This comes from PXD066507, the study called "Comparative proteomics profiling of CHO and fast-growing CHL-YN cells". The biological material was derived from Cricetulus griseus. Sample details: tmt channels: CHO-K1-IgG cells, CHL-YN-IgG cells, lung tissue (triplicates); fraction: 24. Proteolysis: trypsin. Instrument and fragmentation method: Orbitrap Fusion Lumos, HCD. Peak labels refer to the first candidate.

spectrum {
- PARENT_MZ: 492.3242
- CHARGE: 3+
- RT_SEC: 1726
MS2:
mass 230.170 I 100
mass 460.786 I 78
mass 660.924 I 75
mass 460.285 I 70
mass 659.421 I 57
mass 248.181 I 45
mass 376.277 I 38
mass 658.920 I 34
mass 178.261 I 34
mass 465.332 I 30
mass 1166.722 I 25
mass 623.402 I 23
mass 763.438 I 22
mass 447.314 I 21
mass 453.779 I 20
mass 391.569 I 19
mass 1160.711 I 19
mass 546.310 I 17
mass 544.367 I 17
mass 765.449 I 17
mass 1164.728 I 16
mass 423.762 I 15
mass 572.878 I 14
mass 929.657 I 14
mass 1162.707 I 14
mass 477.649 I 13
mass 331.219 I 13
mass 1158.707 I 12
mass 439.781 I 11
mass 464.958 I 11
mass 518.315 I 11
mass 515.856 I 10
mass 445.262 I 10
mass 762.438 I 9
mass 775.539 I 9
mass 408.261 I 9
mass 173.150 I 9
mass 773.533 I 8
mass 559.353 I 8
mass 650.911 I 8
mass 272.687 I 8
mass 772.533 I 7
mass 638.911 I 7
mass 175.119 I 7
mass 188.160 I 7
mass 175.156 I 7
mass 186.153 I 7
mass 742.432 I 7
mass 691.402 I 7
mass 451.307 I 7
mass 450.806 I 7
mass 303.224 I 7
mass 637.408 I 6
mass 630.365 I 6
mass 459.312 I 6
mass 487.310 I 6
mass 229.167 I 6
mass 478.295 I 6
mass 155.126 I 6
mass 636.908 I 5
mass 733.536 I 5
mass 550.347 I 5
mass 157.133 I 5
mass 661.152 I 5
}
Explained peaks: 376.277 (y1+ +K(+229.16)) | 733.536 (y2+ +K(+229.16)) | 929.657 (y4+ +PV) | 465.332 (y4++) | 515.856 (y5++ +T) | 572.878 (y6++ +N) | 331.219 (b1+ +(+229.16)-T) | 445.262 (b2+ +N) | 546.310 (b3+ +T) | 742.432 (b5+ +PV) | 550.347 (b6++ +K(+229.16)) | 303.224 (a1+) | 518.315 (a3+) | 230.170 (whole tag)
Suggested sequence: (+229.16)-TNTPVK(+229.16)K(+229.16)
Confidence in the match: 0.98
Molecular formula: C58[13C]12H122N13[15N]3O17; Theoretical neutral mass: 1473.9487 Da; Error: +1.4 ppm; Share of listed intensity explained: 25%; Cleavages seen: 5 of 6; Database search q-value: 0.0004; Source protein: Splicing regulatory glutamine/lysine-rich protein 1 (Srek1, G3H4M8); Order not shown by the fragments: P4-V5